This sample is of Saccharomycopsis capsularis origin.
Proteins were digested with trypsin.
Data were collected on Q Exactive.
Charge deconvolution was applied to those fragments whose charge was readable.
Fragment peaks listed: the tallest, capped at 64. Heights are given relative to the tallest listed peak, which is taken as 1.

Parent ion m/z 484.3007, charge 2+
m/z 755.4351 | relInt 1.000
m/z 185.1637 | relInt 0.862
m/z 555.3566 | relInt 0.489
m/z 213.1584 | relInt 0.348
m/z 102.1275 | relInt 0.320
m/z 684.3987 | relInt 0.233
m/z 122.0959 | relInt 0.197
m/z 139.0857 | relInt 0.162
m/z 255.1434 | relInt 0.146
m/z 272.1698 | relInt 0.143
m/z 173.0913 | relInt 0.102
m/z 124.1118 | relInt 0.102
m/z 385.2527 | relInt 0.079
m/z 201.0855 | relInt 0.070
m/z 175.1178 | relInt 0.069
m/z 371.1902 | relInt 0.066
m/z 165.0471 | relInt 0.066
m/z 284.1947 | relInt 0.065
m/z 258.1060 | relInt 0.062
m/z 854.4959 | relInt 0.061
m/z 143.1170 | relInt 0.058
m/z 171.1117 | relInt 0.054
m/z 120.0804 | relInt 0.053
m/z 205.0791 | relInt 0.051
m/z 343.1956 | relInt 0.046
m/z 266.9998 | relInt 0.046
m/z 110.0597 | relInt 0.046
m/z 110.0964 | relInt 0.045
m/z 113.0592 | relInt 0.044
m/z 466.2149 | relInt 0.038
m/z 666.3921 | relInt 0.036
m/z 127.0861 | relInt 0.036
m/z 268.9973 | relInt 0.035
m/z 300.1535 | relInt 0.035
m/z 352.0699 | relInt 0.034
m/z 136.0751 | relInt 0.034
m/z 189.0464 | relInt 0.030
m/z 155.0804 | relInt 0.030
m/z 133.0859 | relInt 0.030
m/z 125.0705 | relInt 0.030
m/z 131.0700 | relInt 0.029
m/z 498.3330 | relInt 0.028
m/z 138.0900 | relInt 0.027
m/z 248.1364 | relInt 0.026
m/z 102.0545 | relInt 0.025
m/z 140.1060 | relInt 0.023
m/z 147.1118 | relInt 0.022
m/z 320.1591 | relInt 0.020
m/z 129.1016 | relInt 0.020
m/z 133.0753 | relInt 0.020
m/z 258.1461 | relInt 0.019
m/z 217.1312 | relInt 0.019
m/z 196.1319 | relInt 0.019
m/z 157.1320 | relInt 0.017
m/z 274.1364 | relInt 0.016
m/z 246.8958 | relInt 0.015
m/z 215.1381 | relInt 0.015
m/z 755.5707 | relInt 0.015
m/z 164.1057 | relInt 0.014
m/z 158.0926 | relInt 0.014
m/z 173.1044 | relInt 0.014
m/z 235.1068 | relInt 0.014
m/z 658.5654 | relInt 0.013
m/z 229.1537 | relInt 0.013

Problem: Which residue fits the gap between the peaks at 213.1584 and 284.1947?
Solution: The residue matching the gap of 71.0363 is alanine (A), residue mass 71.0371.

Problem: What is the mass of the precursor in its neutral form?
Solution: First m/z − 1.00728, then × 2: 966.587 Da.

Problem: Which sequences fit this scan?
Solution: LVAEGIIPR
Certainty: 0.99
Other possibilities: nothing close

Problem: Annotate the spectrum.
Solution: 102.0545 imm E, 143.1170 internal-VA-CO, 158.0926 y1-NH3, 171.1117 internal-VA, 173.0913 internal-AE-CO, 175.1178 y1, 185.1637 a2, 201.0855 internal-AE, 213.1584 b2, 255.1434 y2-NH3, 258.1060 internal-AEG, 272.1698 y2, 284.1947 b3, 300.1535 internal-VAE, 371.1902 internal-AEGI, 385.2527 y3, 498.3330 y4, 555.3566 y5, 666.3921 y6-H2O, 684.3987 y6, 755.4351 y7, 854.4959 y8

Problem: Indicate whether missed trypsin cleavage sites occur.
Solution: Missed sites: 0.

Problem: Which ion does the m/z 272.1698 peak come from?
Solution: The m/z 272.1698 peak is y2, meaning the last 2 residues (PR), charge 1+.

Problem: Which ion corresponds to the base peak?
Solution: The m/z 755.4351 peak is y7, meaning the last 7 residues (AEGIIPR), charge 1+.

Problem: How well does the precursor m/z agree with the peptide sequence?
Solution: Compared with the calculated m/z (484.3004), the error amounts to +0.7 ppm.